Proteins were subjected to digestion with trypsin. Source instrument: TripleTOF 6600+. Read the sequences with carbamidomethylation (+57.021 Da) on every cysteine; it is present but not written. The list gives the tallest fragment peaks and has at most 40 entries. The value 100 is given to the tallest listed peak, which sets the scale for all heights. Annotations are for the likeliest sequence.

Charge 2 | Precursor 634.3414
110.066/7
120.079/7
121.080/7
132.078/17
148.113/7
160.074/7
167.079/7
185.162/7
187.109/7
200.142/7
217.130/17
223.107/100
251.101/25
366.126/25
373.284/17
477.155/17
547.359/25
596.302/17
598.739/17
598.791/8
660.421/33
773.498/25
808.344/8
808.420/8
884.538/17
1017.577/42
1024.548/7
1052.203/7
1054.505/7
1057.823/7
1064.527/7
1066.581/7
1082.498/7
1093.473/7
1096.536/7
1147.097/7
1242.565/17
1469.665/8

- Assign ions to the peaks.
  373.284	y3
660.421	y6
773.498	y7
1017.577	y9
251.101	b2
366.126	b3
884.538	y8-H2O
477.155	b4-H2O
223.107	a2

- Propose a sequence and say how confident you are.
  SYDELLSSLLK
P(correct): 99%

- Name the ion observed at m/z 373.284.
  You are looking at y3 at m/z 373.284, which corresponds to the last 3 residues (LLK), charge 1+.

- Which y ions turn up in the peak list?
  y3, y6, y7 and y9.

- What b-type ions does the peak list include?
  b2 and b3.